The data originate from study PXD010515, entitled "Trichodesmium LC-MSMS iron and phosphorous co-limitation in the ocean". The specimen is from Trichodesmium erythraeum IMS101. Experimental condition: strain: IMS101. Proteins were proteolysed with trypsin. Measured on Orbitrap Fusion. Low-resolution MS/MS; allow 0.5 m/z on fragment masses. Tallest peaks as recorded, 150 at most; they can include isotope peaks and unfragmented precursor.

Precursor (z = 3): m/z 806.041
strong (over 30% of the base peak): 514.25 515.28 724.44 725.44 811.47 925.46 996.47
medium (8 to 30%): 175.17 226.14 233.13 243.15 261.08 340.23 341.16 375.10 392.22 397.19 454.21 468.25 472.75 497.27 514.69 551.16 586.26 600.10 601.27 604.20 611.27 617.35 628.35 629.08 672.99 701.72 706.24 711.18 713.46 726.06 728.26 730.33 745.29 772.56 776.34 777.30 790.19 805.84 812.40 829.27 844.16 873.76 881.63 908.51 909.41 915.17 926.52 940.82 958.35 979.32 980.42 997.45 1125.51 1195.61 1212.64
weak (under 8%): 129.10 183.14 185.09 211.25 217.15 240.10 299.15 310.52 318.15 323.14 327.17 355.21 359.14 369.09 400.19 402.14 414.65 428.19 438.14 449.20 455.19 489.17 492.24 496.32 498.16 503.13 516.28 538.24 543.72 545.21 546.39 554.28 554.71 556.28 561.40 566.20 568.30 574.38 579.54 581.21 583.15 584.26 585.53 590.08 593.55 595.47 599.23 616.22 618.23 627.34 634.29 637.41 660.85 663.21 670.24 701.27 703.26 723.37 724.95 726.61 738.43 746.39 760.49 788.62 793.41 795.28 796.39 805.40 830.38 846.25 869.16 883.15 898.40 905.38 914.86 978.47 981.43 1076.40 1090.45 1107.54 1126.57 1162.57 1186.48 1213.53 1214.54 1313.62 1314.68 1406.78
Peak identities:
y1 +R	175.17
y4 +PLE	514.25
y5 +I	627.34
y6 +P	724.44
y7 +S	811.47
y8 +N	925.46
y9 +A	996.47
y10 +E	1125.51
y11 +S	1212.64
y12 +T	1313.62
b2 +ME	261.08
b3 +N	375.10
b4 +Q	503.13
b5 +N	617.35
b6 +Q	745.29
b7 +T	846.25
y3-NH3	400.19
y4-H2O	496.32
y4-NH3	497.27
y8-NH3	908.51
y11-NH3	1195.61
b5-H2O	599.23
b6-NH3	728.26
b7-NH3	829.27
b8-NH3	958.35
b10-H2O	1186.48
a2	233.13
y4-NH3 M+1	498.16
b5 M+1	618.23
y7 M+1	812.40
b7-NH3 M+1	830.38
y8-NH3 M+1	909.41
y8 M+1	926.52
y9 M+1	997.45
y10 M+1	1126.57
y11 M+1	1213.53
y12 M+1	1314.68
Ranked matches:
1. MENQNQTEQTSEANSPIPLER (very strong, 99%)
Molecular formula: C97H158N30O40S
Calculated mass: 2415.0972 Da
Intensity explained: 43%
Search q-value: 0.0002
Neutral mass: 2415.101 Da
Order taken from the database: M1-E2, E8-Q9, P18-E20